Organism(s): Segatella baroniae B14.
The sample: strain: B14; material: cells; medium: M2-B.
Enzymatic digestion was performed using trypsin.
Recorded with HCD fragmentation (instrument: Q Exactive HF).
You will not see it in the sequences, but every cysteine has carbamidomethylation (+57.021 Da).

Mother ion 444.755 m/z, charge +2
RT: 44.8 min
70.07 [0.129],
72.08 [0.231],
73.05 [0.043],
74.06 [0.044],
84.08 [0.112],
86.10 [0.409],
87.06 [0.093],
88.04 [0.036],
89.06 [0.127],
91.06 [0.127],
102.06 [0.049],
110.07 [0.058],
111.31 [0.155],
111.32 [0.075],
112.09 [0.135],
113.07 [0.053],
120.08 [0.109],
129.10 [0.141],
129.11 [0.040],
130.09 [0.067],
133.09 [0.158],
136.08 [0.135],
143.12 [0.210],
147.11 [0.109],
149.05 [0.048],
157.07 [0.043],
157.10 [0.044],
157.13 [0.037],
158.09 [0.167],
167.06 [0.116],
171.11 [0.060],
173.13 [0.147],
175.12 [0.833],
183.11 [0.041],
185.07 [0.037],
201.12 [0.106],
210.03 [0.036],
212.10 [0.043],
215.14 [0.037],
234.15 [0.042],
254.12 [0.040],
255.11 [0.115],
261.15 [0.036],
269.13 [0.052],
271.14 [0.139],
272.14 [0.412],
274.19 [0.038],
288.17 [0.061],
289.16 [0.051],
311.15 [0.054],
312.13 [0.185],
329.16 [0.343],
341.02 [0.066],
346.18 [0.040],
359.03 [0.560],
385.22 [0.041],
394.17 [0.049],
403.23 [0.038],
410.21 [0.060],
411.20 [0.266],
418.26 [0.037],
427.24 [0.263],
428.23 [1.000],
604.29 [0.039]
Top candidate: EVLEAISK
Posterior probability: 0.90
Modifications: none
Molecular formula: C39H69N9O14
Monoisotopic mass: 887.4964 Da
Bonds covered: 3 of 7
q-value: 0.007
Protein's organism: Segatella baroniae
Precursor neutral mass: 887.495 Da
Order not fixed by the main ion series: E1-E4, A5-I6
Annotated peaks:
70.07 [0.129] = ?,
72.08 [0.231] = Imm-V,
73.05 [0.043] = ?,
74.06 [0.044] = ?,
84.08 [0.112] = Imm-K-NH3,
86.10 [0.409] = Imm-L/I,
87.06 [0.093] = ?,
88.04 [0.036] = ?,
89.06 [0.127] = ?,
91.06 [0.127] = ?,
102.06 [0.049] = a1,
110.07 [0.058] = ?,
111.31 [0.155] = ?,
111.32 [0.075] = ?,
112.09 [0.135] = ?,
113.07 [0.053] = ?,
120.08 [0.109] = ?,
129.10 [0.141] = y1-H2O,
129.11 [0.040] = ?,
130.09 [0.067] = y1-NH3,
133.09 [0.158] = ?,
136.08 [0.135] = ?,
143.12 [0.210] = ?,
147.11 [0.109] = y1,
149.05 [0.048] = ?,
157.07 [0.043] = ?,
157.10 [0.044] = ?,
157.13 [0.037] = ?,
158.09 [0.167] = ?,
167.06 [0.116] = ?,
171.11 [0.060] = ?,
173.13 [0.147] = ?,
175.12 [0.833] = ?,
183.11 [0.041] = ?,
185.07 [0.037] = ?,
201.12 [0.106] = a2,
210.03 [0.036] = ?,
212.10 [0.043] = ?,
215.14 [0.037] = ?,
234.15 [0.042] = y2,
254.12 [0.040] = ?,
255.11 [0.115] = ?,
261.15 [0.036] = ?,
269.13 [0.052] = ?,
271.14 [0.139] = ?,
272.14 [0.412] = ?,
274.19 [0.038] = ?,
288.17 [0.061] = ?,
289.16 [0.051] = ?,
311.15 [0.054] = ?,
312.13 [0.185] = ?,
329.16 [0.343] = ?,
341.02 [0.066] = ?,
346.18 [0.040] = ?,
359.03 [0.560] = ?,
385.22 [0.041] = ?,
394.17 [0.049] = ?,
403.23 [0.038] = ?,
410.21 [0.060] = ?,
411.20 [0.266] = ?,
418.26 [0.037] = y4,
427.24 [0.263] = ?,
428.23 [1.000] = ?,
604.29 [0.039] = ?